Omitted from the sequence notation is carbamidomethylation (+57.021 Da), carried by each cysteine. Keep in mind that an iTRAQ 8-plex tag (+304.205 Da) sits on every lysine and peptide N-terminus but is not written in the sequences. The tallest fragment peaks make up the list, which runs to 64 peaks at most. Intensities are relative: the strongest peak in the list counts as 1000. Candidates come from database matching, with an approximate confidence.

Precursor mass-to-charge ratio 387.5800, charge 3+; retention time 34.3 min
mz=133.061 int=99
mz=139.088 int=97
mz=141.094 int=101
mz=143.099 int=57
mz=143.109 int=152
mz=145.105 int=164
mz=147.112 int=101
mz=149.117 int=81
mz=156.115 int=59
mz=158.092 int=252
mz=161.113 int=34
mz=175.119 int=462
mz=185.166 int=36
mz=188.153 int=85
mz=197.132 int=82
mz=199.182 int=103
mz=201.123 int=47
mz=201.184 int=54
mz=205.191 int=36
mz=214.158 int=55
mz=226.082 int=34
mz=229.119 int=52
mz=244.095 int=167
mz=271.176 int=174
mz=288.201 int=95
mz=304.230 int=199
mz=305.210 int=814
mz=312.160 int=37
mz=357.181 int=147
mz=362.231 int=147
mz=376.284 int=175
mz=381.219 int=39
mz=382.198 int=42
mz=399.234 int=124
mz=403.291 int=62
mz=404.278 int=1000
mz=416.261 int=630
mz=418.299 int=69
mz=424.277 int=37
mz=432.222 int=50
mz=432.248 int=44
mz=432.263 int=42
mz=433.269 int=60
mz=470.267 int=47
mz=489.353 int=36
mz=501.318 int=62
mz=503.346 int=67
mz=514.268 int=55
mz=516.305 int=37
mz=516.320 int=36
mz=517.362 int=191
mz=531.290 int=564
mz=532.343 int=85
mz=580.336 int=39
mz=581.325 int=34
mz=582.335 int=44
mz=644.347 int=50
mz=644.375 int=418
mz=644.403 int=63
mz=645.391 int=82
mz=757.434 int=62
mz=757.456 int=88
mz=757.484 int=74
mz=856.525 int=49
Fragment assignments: 404.278: b1 | 305.210: whole tag | 416.261: y3 | 531.290: y4 | 175.119: y1 | 644.375: y5 | 158.092: y1-NH3 | 517.362: b2 | 376.284: a1 | 271.176: y2-NH3 | 244.095: internal DQ | 399.234: y3-NH3 | 288.201: y2 | 757.456: y6 | 514.268: y4-NH3 | 229.119: internal LD | 856.525: b5-NH3 | 201.123: internal LD-CO
Leading candidate: VLLDQLR, 98%
Theoretical neutral mass: 1159.7232 Da
Species: Felis catus
Observed mass: 1159.718 Da
Order not shown by the fragments: none

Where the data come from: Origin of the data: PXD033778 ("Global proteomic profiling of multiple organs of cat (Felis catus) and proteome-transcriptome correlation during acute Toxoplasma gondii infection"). The sample was prepared from Felis catus. Recorded for this sample: time: 7 days post-infection. Enzymatic digestion was performed using trypsin. Spectra were acquired on TripleTOF 5600.